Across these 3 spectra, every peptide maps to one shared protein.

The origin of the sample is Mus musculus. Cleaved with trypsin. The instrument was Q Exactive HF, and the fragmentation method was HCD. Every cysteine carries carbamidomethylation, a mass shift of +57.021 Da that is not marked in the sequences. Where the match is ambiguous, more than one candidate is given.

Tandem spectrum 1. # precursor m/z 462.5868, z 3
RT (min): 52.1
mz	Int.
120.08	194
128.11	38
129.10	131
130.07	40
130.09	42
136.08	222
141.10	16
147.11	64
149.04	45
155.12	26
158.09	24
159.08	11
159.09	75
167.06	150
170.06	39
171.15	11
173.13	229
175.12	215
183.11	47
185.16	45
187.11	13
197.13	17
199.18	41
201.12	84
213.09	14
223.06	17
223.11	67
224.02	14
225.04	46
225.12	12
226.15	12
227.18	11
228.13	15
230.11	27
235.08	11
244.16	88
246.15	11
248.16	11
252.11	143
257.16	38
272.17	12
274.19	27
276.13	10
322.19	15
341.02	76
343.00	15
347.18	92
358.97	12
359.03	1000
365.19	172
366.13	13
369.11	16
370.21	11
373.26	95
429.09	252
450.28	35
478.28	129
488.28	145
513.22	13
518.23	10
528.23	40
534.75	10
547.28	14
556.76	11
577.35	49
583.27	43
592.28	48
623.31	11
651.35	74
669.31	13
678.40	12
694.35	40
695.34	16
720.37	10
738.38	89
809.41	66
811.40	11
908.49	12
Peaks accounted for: 175.12 y(1) +R, 274.19 y(2) +V, 373.26 y(3) +V, 488.28 y(4) +D, 651.35 y(5) +Y, 738.38 y(6) +S, 809.41 y(7) +A, 908.49 y(8) +V, 252.11 b(2) +HN, 365.19 b(3) +L, 478.28 b(4) +I, 577.35 b(5) +V, 158.09 y(1)-17, 257.16 y(2)-17, 720.37 y(6)-18, 235.08 b(2)-17, 347.18 b(3)-18, 450.28 a(4), 366.13 int(SYD), 136.08 imm Y
First choice: HNLIVASYDVVR
Confidence in the match: almost certain

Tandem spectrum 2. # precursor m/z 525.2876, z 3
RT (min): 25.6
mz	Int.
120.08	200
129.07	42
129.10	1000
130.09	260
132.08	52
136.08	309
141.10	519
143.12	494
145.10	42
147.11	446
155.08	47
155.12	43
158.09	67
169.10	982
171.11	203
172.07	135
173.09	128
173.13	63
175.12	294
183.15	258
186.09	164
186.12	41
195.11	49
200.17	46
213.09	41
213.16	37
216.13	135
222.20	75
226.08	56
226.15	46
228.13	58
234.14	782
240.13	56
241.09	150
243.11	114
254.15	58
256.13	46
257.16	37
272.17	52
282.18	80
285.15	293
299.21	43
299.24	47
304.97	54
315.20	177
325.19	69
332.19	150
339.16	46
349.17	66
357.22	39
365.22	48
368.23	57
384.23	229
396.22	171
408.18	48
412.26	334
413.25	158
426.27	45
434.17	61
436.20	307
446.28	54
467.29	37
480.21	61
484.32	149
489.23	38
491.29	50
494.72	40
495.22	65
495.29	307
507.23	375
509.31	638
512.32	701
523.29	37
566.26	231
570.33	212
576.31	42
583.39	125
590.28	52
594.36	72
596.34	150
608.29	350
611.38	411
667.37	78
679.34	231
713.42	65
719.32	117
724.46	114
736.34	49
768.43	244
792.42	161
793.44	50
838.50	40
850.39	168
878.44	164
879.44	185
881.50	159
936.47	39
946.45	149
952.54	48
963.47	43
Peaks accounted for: 147.11 y(1) +K, 234.14 y(2) +S, 349.17 y(3) +D, 436.20 y(4) +S, 507.23 y(5) +A, 608.29 y(6) +T, 736.34 y(7) +Q, 850.39 y(8) +N, 963.47 y(9) +I, 299.21 b(3) +KVA, 413.25 b(4) +N, 512.32 b(5) +V, 611.38 b(6) +V, 724.46 b(7) +I, 129.10 y(1)-18, 130.09 y(1)-17, 216.13 y(2)-18, 489.23 y(5)-18, 590.28 y(6)-18, 719.32 y(7)-17, 946.45 y(9)-17, 282.18 b(3)-17, 141.10 b(3)-18^2+, 396.22 b(4)-17, 495.29 b(5)-17, 594.36 b(6)-17, 200.17 a(2), 484.32 a(5), 583.39 a(6), 285.15 int(VAN), 426.27 int(NVVI)
First choice: KVANVVINQTASDSK
Confidence in the match: almost certain

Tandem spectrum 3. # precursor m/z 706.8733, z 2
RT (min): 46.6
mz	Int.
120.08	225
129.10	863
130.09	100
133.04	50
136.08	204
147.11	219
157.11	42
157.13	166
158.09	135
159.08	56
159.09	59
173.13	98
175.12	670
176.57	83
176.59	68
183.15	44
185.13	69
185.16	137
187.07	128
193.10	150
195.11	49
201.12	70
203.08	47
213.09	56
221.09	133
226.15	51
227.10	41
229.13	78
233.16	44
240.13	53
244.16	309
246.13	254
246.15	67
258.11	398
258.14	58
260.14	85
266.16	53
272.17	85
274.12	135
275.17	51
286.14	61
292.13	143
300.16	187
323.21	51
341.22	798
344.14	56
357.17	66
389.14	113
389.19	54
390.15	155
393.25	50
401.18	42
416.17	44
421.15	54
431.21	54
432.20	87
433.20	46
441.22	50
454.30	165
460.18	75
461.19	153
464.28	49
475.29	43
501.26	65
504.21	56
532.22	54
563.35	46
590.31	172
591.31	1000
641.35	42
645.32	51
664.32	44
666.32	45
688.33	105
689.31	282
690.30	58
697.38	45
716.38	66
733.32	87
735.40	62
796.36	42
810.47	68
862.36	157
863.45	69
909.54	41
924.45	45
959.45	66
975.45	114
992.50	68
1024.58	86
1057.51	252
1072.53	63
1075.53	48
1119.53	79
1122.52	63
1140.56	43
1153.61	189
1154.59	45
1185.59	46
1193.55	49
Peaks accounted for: 147.11 y(1) +K, 244.16 y(2) +P, 341.22 y(3) +P, 454.30 y(4) +L, 697.38 y(6) +QD, 810.47 y(7) +L, 909.54 y(8) +V, 1153.61 y(10) +ED, 641.35 y(11)^2+ +K, 260.14 b(2) +MK, 504.21 b(4) +ED, 959.45 b(8), 1072.53 b(9) +L, 129.10 y(1)-18, 130.09 y(1)-17, 226.15 y(2)-18, 323.21 y(3)-18
First choice: MKEDVLQDLPPK
Confidence in the match: almost certain

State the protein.
B-TFIID TATA-box binding protein associated factor 1 (Btaf1, E9QAE3).